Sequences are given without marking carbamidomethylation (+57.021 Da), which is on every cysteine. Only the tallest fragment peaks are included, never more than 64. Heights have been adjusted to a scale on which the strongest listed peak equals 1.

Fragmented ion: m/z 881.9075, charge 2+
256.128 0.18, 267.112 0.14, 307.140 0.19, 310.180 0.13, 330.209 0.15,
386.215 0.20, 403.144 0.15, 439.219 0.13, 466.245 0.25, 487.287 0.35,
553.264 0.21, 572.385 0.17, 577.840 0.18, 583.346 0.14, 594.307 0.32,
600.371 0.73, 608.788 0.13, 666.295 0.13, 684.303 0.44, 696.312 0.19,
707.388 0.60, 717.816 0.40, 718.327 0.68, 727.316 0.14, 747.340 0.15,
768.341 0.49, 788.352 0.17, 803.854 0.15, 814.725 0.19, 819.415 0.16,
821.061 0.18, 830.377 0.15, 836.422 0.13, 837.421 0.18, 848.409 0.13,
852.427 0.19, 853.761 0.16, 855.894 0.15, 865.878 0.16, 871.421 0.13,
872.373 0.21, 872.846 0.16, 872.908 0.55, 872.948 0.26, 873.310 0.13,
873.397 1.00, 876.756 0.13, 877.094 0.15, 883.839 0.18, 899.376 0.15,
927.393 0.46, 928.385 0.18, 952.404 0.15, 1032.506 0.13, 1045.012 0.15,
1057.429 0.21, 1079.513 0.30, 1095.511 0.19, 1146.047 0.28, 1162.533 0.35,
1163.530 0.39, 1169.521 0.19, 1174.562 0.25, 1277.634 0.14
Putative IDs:
* NLTHQIEQDMNEYK [99%]
Formula: C74H115N21O27S
Calculated monoisotopic mass: 1761.7992 Da
Matched intensity: 43%
Backbone bonds with an ion: 10 of 13
Precursor neutral mass: 1761.800 Da
Order taken from the database: N1-L2, Q8-D9, Y13-K14
Peak annotations:
310.180 → y2
439.219 → y3
466.245 → b4
553.264 → y4
594.307 → b5
666.295 → y5-18
684.303 → y5
707.388 → b6
717.816 → y11^2
718.327 → b12-18^2
727.316 → b12^2
768.341 → y12^2
819.415 → b7-17
836.422 → b7
872.908 → prec-18^2
873.397 → prec-17^2
927.393 → y7
1079.513 → b9
1169.521 → y9

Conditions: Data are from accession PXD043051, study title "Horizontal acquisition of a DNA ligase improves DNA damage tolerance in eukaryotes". Origin (species): Adineta vaga. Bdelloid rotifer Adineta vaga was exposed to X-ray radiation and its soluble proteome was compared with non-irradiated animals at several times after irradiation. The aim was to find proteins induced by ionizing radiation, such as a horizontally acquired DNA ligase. Recorded for this sample: material: whole animal soluble protein extract. Digest: trypsin. Instrument | timsTOF Pro.